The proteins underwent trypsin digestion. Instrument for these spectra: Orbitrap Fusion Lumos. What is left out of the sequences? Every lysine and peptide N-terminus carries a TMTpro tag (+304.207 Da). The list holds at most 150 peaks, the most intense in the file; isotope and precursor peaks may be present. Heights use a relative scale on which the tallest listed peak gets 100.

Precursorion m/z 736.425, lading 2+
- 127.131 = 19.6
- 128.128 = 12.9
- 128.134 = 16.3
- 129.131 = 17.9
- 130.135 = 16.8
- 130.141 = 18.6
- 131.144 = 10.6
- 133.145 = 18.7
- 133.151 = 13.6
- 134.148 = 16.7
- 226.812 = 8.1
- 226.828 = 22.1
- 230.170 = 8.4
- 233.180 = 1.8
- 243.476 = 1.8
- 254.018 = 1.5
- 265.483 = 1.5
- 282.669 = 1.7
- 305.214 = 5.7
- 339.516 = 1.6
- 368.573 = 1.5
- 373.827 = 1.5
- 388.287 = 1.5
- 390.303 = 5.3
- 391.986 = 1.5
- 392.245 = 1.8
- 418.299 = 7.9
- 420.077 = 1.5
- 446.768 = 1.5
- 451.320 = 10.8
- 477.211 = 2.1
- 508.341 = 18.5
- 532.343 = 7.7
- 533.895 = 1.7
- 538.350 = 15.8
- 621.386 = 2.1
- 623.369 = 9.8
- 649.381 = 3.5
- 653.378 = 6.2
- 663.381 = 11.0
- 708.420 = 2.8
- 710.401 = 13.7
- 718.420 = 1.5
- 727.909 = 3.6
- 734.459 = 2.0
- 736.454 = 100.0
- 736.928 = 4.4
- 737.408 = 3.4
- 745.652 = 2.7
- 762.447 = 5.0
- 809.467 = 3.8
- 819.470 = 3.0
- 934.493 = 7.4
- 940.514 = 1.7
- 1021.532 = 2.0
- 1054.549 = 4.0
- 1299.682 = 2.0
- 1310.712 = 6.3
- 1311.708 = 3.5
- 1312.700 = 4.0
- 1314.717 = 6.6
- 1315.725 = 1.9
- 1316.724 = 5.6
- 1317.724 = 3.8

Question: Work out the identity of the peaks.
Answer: 127.131 tag reporter, 128.128 tag reporter, 128.134 tag reporter, 129.131 tag reporter, 130.135 tag reporter, 130.141 tag reporter, 131.144 tag reporter, 133.145 tag reporter, 133.151 tag reporter, 134.148 tag reporter, 305.214 intact tag, 390.303 a1, 418.299 b1, 451.320 y1, 532.343 b2, 538.350 y2, 653.378 y3, 663.381 b3, 710.401 y4, 727.909 parent-NH3^2+, 734.459 a4, 762.447 b4, 809.467 y5, 819.470 b5, 934.493 b6, 940.514 y6, 1021.532 b7, 1054.549 y7

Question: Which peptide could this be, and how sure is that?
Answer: INMVGN[Deamidated]SK [almost certain, 99%]

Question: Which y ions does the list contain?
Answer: y1, y2, y3, y4, y5, y6 and y7.